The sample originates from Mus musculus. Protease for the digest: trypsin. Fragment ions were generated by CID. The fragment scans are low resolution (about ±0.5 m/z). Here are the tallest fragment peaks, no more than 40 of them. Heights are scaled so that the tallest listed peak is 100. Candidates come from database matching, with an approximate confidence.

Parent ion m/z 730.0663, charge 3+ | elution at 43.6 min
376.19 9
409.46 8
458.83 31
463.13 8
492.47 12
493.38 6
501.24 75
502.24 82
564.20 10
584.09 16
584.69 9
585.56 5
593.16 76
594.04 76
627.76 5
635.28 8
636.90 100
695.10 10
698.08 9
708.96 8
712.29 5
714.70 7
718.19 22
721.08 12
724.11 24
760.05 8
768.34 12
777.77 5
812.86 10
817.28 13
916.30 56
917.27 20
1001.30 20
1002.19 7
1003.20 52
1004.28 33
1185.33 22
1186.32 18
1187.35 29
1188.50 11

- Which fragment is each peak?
  y1: 376.19
y2: 463.13
y3: 564.20
y4: 635.28
y8: 1001.30
y8(2+): 501.24
y10: 1185.33
y10(2+): 593.16
y11(2+): 636.90
y13(2+): 714.70
b6: 760.05
b7: 817.28
b8: 916.30
b9: 1003.20
b9(2+): 502.24
b11: 1187.35
b15(2+): 777.77
b16(2+): 812.86
y10-H2O(2+): 584.09
y11-H2O(2+): 627.76
b15-H2O(2+): 768.34
precursor-H2O(3+): 724.11
b8+i: 917.27
y8+i: 1002.19
b9+i: 1004.28
y10+i: 1186.32
b11+i: 1188.50

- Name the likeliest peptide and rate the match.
  [+229.1629]-GSSVAEGVSPSPPTAATSK[+229.1629]
Certainty: 99%
Alternatives: none

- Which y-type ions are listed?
  y1, y2, y3, y4, y8, y10, y11 and y13.

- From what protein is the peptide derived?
  Microtubule cross-linking factor 3 (Mtcl3, Q6NZL0), residues 206 to 224.

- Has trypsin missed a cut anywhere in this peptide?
  Zero missed sites.